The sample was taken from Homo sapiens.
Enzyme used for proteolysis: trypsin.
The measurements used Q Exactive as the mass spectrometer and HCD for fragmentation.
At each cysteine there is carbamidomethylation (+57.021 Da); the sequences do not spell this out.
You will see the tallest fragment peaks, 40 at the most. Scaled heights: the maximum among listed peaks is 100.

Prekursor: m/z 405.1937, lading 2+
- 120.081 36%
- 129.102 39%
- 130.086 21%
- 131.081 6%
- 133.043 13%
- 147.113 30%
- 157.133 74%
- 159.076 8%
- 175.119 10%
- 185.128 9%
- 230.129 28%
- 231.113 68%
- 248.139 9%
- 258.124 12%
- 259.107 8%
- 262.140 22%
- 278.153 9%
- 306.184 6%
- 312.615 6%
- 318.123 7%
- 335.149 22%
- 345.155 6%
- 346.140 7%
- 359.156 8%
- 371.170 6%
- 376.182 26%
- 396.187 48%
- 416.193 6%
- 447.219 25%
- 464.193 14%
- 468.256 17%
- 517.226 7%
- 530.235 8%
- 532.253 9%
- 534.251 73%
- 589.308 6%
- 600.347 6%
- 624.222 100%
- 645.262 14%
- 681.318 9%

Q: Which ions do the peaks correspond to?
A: 147.113 (y1); 262.140 (y2); 376.182 (y3); 447.219 (y4); 534.251 (y5); 681.318 (y6); 129.102 (y1-H2O); 130.086 (y1-NH3); 359.156 (y3-NH3); 517.226 (y5-NH3); 258.124 (b2-H2O); 259.107 (b2-NH3); 345.155 (b3-H2O); 346.140 (b3-NH3); 416.193 (b4-H2O); 530.235 (b5-H2O); 645.262 (b6-H2O); 248.139 (a2); 396.187 (p-H2O(2+)); 131.081 (int. SA-CO); 159.076 (int. SA); 120.081 (F immonium)

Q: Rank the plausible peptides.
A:
#1 QFSANDK (0.99)

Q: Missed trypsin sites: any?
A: No, none.

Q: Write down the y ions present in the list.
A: y1, y2, y3, y4, y5 and y6.